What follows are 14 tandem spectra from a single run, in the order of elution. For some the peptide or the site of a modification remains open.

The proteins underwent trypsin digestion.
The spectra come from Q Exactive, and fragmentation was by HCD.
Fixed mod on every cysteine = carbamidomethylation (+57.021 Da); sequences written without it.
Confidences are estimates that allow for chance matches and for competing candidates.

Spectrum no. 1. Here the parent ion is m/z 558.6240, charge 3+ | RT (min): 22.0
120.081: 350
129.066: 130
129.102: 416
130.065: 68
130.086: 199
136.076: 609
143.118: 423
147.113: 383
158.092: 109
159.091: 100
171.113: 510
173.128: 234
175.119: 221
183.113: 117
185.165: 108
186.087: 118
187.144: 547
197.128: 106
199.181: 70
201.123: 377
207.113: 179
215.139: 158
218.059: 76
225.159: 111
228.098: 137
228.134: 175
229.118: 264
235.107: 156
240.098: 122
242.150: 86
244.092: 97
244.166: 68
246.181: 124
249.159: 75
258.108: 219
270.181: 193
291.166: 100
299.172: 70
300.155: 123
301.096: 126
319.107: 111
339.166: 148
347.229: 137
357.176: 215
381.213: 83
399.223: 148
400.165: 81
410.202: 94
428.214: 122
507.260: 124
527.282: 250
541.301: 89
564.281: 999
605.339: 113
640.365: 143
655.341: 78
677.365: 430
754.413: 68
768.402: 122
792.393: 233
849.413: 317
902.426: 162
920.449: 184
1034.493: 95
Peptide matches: no peptide assigned

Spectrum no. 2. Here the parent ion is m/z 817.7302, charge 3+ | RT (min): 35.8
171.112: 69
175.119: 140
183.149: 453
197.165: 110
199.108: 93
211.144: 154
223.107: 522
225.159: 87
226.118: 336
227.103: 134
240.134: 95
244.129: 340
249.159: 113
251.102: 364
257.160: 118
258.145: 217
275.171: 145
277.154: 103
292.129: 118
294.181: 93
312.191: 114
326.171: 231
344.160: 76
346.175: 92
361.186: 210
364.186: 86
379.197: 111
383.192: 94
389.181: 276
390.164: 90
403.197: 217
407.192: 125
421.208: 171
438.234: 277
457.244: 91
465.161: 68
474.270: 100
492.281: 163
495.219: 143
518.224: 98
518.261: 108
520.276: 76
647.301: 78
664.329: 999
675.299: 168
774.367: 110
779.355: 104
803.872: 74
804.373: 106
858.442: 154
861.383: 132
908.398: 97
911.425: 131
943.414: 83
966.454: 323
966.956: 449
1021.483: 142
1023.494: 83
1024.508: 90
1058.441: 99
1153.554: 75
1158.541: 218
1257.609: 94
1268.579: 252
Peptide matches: no peptide assigned

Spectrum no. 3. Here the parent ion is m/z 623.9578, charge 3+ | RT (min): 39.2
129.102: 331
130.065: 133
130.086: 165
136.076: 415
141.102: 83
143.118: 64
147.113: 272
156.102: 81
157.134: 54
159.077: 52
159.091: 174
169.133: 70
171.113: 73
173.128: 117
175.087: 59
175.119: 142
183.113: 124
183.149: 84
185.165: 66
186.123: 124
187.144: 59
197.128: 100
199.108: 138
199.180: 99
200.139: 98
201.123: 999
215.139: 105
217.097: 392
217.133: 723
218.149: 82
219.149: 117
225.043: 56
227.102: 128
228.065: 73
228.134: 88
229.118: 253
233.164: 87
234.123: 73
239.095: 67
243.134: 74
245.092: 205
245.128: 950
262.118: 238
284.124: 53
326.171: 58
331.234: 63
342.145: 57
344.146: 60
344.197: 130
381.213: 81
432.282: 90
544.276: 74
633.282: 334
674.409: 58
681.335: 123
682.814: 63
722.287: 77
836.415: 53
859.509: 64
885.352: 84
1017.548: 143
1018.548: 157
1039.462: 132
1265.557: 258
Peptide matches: no reliable match

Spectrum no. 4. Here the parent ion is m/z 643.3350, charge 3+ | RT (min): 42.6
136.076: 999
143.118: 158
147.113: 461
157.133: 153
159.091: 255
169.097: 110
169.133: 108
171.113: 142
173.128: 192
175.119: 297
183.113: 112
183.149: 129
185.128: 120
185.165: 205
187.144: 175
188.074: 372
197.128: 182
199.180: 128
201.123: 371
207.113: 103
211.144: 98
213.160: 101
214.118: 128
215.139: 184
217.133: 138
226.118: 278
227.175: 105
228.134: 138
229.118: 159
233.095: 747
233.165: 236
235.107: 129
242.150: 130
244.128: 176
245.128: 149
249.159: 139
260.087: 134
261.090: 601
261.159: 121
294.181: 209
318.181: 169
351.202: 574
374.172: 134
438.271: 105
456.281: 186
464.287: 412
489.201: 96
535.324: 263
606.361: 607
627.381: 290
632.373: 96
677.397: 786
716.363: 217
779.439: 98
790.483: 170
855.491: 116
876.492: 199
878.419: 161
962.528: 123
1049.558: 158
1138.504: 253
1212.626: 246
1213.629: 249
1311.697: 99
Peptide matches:
#1 EELDKVYSGDIAAAIGFK picked at isotope +2 (0.99)
Ion assignments: Y immonium (136.076), y1 (147.113), int. AAA (214.118), int. AIG (242.150), int. SGD (260.087), y2 (294.181), int. IGF (318.181), y3 (351.202), int. LDKV (456.281), y4 (464.287), y5 (535.324), y6 (606.361), y7 (677.397), y8 (790.483), y10 (962.528), y11 (1049.558), y12 (1212.626), y12 isotope (1213.629), y13 (1311.697)

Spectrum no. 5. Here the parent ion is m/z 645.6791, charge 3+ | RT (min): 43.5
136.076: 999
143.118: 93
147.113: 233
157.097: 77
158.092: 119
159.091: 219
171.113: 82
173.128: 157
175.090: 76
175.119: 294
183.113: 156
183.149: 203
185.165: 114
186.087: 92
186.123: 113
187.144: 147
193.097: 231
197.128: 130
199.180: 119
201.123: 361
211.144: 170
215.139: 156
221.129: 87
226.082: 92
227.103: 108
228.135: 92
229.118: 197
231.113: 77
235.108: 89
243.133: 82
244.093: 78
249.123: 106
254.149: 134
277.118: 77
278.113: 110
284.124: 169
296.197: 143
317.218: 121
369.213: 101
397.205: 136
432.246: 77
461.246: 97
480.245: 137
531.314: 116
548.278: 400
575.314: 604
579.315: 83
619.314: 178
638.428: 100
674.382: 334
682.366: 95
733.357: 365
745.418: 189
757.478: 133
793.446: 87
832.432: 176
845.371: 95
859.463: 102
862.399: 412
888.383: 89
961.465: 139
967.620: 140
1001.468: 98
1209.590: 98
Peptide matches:
#1 GYSSNSGNISPLLIVDGLK picked at isotope +1 (0.60)
#2 GYSSNSGN[Deamidated]ISPLLIVDGLK (0.10)
#3 GYSSN[Deamidated]SGNISPLLIVDGLK (0.10)
Either deamidation, or the instrument picked a heavier isotope.
Ion assignments (top candidate): Y immonium (136.076), y1 (147.113), a2 (193.097), y3 (317.218), y4 (432.246), y5 (531.314), y7 (757.478), y9 (967.620)

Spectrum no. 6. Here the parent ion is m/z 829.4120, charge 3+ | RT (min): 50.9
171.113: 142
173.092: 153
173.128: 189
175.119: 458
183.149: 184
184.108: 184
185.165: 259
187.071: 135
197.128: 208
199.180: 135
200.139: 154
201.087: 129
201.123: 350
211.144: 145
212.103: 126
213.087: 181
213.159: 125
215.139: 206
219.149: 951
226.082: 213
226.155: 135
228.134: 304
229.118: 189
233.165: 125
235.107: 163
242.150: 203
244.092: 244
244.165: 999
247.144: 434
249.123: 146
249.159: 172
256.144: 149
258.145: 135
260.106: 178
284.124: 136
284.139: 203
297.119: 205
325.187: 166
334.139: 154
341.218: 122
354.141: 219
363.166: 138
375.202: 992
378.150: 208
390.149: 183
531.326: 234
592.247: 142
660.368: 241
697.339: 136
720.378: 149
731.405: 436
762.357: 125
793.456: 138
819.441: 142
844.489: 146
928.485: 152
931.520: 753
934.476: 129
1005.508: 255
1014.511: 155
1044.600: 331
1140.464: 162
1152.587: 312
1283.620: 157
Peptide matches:
#1 ENAGIFCHNNPWISIAETVVGR picked at isotope +2 (0.80)
Ion assignments: y1 (175.119), b2-H2O (226.082), int. AGI (242.150), b2 (244.092), b3-H2O (297.119), b4-H2O (354.141), y5 (531.326), y6 (660.368), y7 (731.405), y8 (844.489), y9 (931.520), y10 (1044.600)

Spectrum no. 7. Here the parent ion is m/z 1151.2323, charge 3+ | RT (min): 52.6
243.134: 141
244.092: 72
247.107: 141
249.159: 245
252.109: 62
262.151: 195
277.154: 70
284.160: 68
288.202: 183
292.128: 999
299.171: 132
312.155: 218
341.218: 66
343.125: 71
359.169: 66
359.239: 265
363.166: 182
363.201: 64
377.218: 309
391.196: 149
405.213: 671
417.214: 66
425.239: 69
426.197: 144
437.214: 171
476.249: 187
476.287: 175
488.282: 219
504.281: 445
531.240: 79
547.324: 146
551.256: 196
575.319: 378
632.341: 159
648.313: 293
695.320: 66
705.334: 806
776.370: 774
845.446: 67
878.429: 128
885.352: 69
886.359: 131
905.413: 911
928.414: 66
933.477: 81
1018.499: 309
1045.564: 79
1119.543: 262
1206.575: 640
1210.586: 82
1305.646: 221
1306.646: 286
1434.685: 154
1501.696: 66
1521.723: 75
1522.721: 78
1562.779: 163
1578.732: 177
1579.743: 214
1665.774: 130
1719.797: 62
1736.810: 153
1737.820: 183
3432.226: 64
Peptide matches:
#1 GAYIVAGSDENPDVILVASGSEVSTLEAGCEALR picked at isotope +2 (0.90)
#2 GAYIVAGSDEN[Deamidated]PDVILVASGSEVSTLEAGCEALR picked at isotope +1 (0.05)
Either deamidation, or the instrument picked a heavier isotope.
Ion assignments (top candidate): int. LE (243.134), int. EN (244.092), int. YI-CO (249.159), int. YI (277.154), y2 (288.202), b3 (292.128), int. PDV (312.155), int. IVAG (341.218), y3 (359.239), a4 (377.218), b4 (405.213), int. PDVI (425.239), int. NPDV (426.197), a5 (476.287), y4 (488.282), b5 (504.281), a6 (547.324), b6 (575.319), b7 (632.341), y5 (648.313), y6 (705.334), y7 (776.370), y8 (905.413), y9 (1018.499), y10 (1119.543), y11 (1206.575), y12 (1305.646), y12 isotope (1306.646), y13 (1434.685), y14 (1521.723), y14 isotope (1522.721), y15 (1578.732), y15 isotope (1579.743), y16 (1665.774), y17-NH3 (1719.797), y17 (1736.810), y17 isotope (1737.820)

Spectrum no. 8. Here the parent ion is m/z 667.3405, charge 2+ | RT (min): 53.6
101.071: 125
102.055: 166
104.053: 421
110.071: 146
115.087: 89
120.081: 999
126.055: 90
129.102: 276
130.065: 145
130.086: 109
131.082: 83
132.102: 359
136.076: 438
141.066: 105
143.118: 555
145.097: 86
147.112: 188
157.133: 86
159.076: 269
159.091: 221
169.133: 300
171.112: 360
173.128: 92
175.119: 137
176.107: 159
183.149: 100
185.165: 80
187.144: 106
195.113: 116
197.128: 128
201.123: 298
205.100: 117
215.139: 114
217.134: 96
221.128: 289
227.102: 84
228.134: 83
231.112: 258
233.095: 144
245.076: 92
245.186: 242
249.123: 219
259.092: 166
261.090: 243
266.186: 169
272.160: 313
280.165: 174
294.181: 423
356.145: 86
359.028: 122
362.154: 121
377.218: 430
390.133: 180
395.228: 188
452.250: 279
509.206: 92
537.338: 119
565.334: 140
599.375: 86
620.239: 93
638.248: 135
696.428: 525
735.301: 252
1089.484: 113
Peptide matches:
#1 FTMEEPPVTGLL (0.99)
Ion assignments: E immonium (102.055), M immonium (104.053), F immonium (120.081), y1 (132.102), a2 (221.128), b2-H2O (231.112), y2 (245.186), b2 (249.123), int. TGL (272.160), int. PPV (294.181), int. EEP (356.145), b3-H2O (362.154), int. MEE (390.133), int. PPVT (395.228), int. PPVTG (452.250), b4 (509.206), int. PPVTGL (565.334), y6 (599.375), b5-H2O (620.239), b5 (638.248), y7 (696.428), b6 (735.301), b10 (1089.484)

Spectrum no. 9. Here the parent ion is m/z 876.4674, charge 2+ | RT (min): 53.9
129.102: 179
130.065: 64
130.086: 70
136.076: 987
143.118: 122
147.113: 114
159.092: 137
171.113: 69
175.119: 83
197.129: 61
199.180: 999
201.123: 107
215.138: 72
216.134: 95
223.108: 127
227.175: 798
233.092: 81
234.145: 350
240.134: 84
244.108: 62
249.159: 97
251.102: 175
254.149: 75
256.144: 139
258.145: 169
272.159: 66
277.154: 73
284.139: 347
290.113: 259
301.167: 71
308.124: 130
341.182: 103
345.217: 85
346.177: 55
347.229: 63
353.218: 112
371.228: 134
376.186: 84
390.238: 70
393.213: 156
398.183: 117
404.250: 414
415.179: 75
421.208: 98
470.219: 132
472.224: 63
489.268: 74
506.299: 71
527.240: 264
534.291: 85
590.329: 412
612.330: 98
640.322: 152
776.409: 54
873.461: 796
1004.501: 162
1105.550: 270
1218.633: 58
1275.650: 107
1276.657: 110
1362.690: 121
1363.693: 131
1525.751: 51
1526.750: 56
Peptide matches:
#1 LLYSGITMPWWGISK (0.99)
Ion assignments: y1-H2O (129.102), y1-NH3 (130.086), Y immonium (136.076), int. GI-CO (143.118), y1 (147.113), W immonium (159.092), int. GI (171.113), int. IT-H2O (197.129), a2 (199.180), int. IS (201.123), int. IT (215.138), y2-H2O (216.134), int. YS-CO (223.108), b2 (227.175), int. YS-H2O (233.092), y2 (234.145), int. SGI-H2O (240.134), int. WG (244.108), int. LY-CO (249.159), int. YS (251.102), int. GIT-H2O (254.149), int. PW-CO (256.144), int. SGI (258.145), int. GIT (272.159), int. LY (277.154), int. PW (284.139), int. YSG-H2O (290.113), int. YSG (308.124), int. ITM (346.177), y3 (347.229), b3 (390.238), y4 (404.250), int. MPW (415.179), int. LYSG (421.208), int. PWW (470.219), a5 (506.299), int. PWWG (527.240), b5 (534.291), y5 (590.329), int. PWWGI (640.322), y6 (776.409), y7 (873.461), y8 (1004.501), y9 (1105.550), y10 (1218.633), y11 (1275.650), y11 isotope (1276.657), y12 (1362.690), y12 isotope (1363.693), y13 (1525.751), y13 isotope (1526.750)

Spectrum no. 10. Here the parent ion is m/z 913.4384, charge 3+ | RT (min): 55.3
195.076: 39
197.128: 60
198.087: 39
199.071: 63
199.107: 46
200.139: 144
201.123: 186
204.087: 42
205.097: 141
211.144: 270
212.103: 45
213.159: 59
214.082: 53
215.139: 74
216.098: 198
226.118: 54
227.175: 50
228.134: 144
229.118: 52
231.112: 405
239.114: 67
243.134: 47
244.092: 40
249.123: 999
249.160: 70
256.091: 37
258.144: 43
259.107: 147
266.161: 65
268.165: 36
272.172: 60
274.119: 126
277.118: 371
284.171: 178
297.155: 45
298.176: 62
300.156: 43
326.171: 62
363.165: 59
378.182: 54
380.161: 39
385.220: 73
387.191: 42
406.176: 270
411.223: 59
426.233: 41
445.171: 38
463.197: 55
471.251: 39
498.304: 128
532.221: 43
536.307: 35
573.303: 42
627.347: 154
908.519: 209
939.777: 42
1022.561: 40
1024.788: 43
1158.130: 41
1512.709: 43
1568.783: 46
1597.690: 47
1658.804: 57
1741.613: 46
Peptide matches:
#1 EFFGSSPLSQFMDQNNPLAELTHK picked at isotope +1 (0.75)
#2 EFFGSSPLSQFMDQN[Deamidated]NPLAELTHK (0.10)
Either deamidation, or the instrument picked a heavier isotope.
Ion assignments (top candidate): int. LT-H2O (197.128), int. SQ-H2O (198.087), int. LS (201.123), int. FG (205.097), int. PL (211.144), int. NP (212.103), int. LT (215.139), int. SQ (216.098), int. TH (239.114), int. EL (243.134), int. DQ (244.092), a2 (249.123), b2-H2O (259.107), y2-H2O (266.161), b2 (277.118), y2 (284.171), int. SPL (298.176), int. SQF (363.165), y3 (385.220), b3-H2O (406.176), int. PLAE (411.223), int. PLSQ (426.233), b4-H2O (463.197), y4 (498.304), int. PLSQF (573.303), y5 (627.347), y8 (908.519), y9 (1022.561)

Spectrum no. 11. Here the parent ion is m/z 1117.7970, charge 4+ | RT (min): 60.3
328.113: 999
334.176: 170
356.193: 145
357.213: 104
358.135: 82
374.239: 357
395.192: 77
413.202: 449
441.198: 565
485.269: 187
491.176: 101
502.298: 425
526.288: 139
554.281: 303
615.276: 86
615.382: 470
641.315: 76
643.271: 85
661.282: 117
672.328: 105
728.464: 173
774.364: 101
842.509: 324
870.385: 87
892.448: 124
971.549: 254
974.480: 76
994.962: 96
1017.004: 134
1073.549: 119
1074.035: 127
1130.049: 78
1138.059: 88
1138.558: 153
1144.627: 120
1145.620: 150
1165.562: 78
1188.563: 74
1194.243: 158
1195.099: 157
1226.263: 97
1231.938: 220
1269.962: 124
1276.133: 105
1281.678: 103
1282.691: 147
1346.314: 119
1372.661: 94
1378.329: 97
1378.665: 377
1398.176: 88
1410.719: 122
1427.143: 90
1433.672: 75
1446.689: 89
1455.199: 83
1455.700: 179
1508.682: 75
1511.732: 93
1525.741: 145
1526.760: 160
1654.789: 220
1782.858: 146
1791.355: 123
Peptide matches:
#1 IGYPDDIISNDNKLNN[Deamidated]EYLELSYKEDEYFENIIQNLK picked at isotope +1 (0.55)
#2 IGYPDDIISNDNKLN[Deamidated]NEYLELSYKEDEYFENIIQNLK picked at isotope +1 (0.20)
#3 IGYPDDIISNDNKLNNEYLELSYKEDEYFENIIQNLK picked at isotope +2 (0.10)
Either deamidation, or the instrument picked a heavier isotope.
Ion assignments (top candidate): int. PDD (328.113), b3 (334.176), int. IQN (356.193), y3-NH3 (357.213), y3 (374.239), int. PDDI (441.198), y4-NH3 (485.269), int. YPDD (491.176), y4 (502.298), int. PDDII (554.281), y5 (615.382), int. PDDIIS (641.315), b6-H2O (643.271), b6 (661.282), y6 (728.464), b7 (774.364), y7 (842.509), y8 (971.549), b9 (974.480), y16++ (1017.004), y17++ (1073.549), y18++ (1138.059), y18++ isotope (1138.558), y29+++ (1194.243), y30+++ (1231.938), y20++ (1276.133), y10 (1281.678), y10 isotope (1282.691), y33+++ (1346.314), y34+++ (1378.665), y22++ (1398.176), y11 (1410.719), y23-NH3++ (1446.689), y23++ (1455.199), y23++ isotope (1455.700), y24++ (1511.732), y12 (1525.741), y13 (1654.789), y14 (1782.858)

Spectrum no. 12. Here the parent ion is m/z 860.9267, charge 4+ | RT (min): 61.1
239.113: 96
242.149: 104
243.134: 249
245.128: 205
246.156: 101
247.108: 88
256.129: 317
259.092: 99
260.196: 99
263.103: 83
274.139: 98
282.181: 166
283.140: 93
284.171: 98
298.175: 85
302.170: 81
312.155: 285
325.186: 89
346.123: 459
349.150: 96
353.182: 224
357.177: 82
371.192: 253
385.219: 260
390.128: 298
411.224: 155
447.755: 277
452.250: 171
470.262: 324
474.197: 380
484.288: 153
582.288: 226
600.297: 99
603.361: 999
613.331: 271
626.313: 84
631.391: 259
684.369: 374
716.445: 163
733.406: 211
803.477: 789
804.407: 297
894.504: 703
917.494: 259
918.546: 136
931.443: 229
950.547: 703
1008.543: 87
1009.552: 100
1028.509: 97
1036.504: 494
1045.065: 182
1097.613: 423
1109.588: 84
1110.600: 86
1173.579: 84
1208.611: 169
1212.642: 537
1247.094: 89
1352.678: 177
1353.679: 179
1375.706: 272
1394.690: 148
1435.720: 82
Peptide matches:
#1 TISSVINSFFGTNPLSQFM[Oxidation]DQTNPLAEVTHK picked at isotope +1 (0.55)
#2 TISSVIN[Deamidated]SFFGTNPLSQFM[Oxidation]DQTNPLAEVTHK (0.20)
#3 TISSVINSFFGTN[Deamidated]PLSQFM[Oxidation]DQTNPLAEVTHK (0.15)
Either deamidation, or the instrument picked a heavier isotope.
Ion assignments (top candidate): int. SSV-H2O (256.129), int. SSV (274.139), int. PLA (282.181), y2 (284.171), int. PLS (298.175), b3 (302.170), int. NPL (325.186), int. NSF (349.150), b4-H2O (371.192), y3 (385.219), int. PLAE (411.224), y8++ (447.755), b5-H2O (470.262), y4 (484.288), y5 (613.331), y6 (684.369), y8 (894.504), y16++ (931.443), y9 (1008.543), y9 isotope (1009.552), y18++ (1036.504), y10 (1109.588), y10 isotope (1110.600), y12 (1352.678), y12 isotope (1353.679), y13-CH4SO (1435.720)

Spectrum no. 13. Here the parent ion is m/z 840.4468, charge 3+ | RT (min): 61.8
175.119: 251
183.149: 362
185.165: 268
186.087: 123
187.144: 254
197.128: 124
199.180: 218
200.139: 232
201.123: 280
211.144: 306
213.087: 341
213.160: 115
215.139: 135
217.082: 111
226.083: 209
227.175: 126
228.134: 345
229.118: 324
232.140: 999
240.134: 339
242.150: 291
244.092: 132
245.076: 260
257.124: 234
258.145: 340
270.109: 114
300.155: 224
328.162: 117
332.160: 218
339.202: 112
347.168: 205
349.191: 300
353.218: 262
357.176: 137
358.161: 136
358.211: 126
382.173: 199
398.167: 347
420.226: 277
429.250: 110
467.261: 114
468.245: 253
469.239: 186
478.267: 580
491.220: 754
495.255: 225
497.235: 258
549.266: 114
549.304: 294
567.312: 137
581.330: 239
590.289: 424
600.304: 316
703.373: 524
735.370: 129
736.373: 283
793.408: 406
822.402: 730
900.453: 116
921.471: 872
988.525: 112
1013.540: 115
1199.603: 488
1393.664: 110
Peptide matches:
#1 EKIDVPLFALDENIVSSVEAMAK picked at isotope +1 (0.80)
#2 EKIDVPLFALDEN[Deamidated]IVSSVEAMAK (0.05)
Either deamidation, or the instrument picked a heavier isotope.
Ion assignments (top candidate): y2-H2O (200.139), y2-NH3 (201.123), b2-H2O (240.134), b2 (258.145), int. ALD (300.155), y3-NH3 (332.160), y3 (349.191), b3-H2O (353.218), int. ENI (357.176), int. LDE (358.161), int. PLF (358.211), y4 (420.226), int. PLFA (429.250), b4-H2O (468.245), y5 (549.266), b5-H2O (567.312), y7 (735.370), y7 isotope (736.373), y8 (822.402), y9 (921.471)

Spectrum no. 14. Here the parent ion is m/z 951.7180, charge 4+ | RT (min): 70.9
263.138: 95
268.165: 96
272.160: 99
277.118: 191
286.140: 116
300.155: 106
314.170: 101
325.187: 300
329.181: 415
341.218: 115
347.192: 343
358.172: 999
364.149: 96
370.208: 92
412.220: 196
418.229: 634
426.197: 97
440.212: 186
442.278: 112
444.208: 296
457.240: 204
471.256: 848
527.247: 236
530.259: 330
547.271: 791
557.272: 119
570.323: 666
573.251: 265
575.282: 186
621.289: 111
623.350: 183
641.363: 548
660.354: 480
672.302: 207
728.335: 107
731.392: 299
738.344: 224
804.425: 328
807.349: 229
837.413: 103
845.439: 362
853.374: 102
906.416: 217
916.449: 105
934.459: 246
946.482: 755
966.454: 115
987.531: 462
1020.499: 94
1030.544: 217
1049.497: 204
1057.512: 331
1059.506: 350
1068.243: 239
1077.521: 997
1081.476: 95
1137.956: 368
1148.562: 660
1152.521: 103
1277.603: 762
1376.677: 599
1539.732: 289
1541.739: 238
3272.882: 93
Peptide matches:
#1 TQQIVAYESGLADVVDPLGGSYYVEAMTNAIEAEAK picked at isotope +1 (0.99)
Ion assignments: int. YV (263.138), int. PLG (268.165), int. ADV (286.140), int. LAD (300.155), int. DVV (314.170), int. PLGG (325.187), y3-H2O (329.181), int. QIV (341.218), y3 (347.192), b3 (358.172), int. AYE (364.149), int. QQI (370.208), int. PLGGS (412.220), y4 (418.229), b4 (471.256), y10-H2O++ (530.259), y5 (547.271), b5 (570.323), int. PLGGSY (575.282), b6-H2O (623.350), b6 (641.363), y6 (660.354), y7 (731.392), b7 (804.425), y8 (845.439), y9 (946.482), b9 (1020.499), y20++ (1057.512), b10-H2O (1059.506), b10 (1077.521), y11 (1148.562), y12 (1277.603), b13 (1376.677), y14 (1539.732)